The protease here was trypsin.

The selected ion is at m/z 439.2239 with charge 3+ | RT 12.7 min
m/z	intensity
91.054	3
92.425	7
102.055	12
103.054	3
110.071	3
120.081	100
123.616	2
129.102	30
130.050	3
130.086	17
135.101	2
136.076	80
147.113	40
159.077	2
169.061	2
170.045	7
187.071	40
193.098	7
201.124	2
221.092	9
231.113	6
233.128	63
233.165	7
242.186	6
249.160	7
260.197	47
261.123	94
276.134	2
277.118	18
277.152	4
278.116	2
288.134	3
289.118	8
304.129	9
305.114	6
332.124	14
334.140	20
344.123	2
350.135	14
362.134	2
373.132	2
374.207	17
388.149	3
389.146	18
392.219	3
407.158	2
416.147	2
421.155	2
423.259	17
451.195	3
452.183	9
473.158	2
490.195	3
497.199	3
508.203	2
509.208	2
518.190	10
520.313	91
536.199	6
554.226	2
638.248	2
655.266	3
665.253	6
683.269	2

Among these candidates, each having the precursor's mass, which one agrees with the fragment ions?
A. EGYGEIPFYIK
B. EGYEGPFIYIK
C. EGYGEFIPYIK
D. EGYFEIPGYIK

C, which is EGYGEFIPYIK. b and y ions with a match: 7 for A, 6 for B, 9 for C and 6 for D.

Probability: 99%
Marked peaks: 120.08 imm. F, 261.12 internal PY, 520.31 y4+, 136.08 imm. Y, 233.13 internal PY-CO, 260.20 y2+, 187.07 b2+, 147.11 y1+, 129.10 y1-H2O+, 334.14 internal GEF, 389.15 b4-H2O+, 277.12 internal EF, 423.26 y3+, 130.09 y1-NH3+, 374.21 internal IPY, 350.14 b3+, 332.12 b3-H2O+, 102.06 a1+, 518.19 b5-H2O+, 221.09 internal GY, 193.10 internal GY-CO, 249.16 internal YI-CO, 665.25 b6-H2O+, 242.19 y2-H2O+, 536.20 b5+, 277.15 internal YI, 655.27 a6+, 497.20 internal YGEF, 407.16 b4+, 683.27 b6+, 169.06 b2-H2O+, 278.12 internal GYG, 508.20 a5+, 159.08 a2+